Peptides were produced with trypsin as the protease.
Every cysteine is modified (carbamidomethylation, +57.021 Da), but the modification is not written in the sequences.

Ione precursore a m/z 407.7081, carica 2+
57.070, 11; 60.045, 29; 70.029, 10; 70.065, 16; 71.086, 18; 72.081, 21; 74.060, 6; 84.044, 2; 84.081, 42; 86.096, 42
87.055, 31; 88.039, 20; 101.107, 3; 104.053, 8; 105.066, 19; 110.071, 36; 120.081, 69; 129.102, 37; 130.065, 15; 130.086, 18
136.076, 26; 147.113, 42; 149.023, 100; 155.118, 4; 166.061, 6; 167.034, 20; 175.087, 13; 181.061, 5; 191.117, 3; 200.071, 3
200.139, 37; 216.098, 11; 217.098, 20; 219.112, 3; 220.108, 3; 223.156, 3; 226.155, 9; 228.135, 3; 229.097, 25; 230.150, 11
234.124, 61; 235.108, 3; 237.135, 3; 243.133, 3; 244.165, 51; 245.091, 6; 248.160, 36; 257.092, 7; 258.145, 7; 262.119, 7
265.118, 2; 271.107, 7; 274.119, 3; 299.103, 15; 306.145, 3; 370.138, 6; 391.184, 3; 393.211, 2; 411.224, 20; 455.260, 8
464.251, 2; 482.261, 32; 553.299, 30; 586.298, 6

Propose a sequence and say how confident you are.
NFAAYTK
How sure: 99%

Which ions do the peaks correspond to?
74.06: imm(T) | 84.08: imm(K-NH3) | 87.06: a1 | 101.11: imm(K) | 120.08: imm(F) | 129.10: y1-H2O | 130.09: y1-NH3 | 136.08: imm(Y) | 147.11: y1 | 230.15: y2-H2O | 234.12: a2 | 245.09: b2-NH3 | 248.16: y2 | 262.12: b2 | 306.15: internal AAY | 393.21: y3-H2O | 411.22: y3 | 464.25: y4-H2O | 482.26: y4 | 553.30: y5

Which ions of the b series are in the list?
b2.

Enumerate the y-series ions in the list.
y1, y2, y3, y4 and y5.

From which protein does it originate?
Catalase-related peroxidase (C2842_02530, A0AAC8MZX5, Helicobacter pylori), residues 157 to 163 (not unique: other genes encoding it, 11).

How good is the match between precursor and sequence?
We calculate m/z 407.7083, so the error is -0.6 ppm.